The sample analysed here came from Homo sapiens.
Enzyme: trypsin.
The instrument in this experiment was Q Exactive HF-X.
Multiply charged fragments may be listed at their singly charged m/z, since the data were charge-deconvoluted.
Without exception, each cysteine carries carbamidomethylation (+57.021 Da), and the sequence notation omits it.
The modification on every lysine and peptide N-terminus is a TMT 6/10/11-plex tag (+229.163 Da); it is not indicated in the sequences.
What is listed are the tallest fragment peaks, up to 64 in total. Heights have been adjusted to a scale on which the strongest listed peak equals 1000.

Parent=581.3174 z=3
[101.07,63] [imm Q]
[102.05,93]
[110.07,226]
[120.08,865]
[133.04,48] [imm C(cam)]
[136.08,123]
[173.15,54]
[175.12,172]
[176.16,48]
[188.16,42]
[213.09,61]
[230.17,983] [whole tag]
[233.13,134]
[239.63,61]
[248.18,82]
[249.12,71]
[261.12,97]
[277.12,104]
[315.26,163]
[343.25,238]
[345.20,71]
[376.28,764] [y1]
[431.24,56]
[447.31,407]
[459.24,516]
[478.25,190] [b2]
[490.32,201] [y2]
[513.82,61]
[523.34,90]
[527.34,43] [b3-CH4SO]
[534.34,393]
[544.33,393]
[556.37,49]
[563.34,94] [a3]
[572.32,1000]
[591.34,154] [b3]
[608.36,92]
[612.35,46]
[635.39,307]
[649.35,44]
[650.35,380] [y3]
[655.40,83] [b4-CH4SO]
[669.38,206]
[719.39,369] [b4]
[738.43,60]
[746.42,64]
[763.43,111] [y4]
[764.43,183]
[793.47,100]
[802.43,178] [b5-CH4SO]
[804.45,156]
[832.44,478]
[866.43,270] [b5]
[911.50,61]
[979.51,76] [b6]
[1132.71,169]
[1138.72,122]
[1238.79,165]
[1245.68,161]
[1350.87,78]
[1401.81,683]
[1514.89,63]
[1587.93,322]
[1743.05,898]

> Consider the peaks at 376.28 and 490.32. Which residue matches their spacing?
Peak-to-peak difference 114.04; matches asparagine (N), residue mass 114.04.

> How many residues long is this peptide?
Length: 10 residues.

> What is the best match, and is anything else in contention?
TM[+15.9949]LQM[+15.9949]ILCNK
How sure: near certain
Not ruled out: nothing close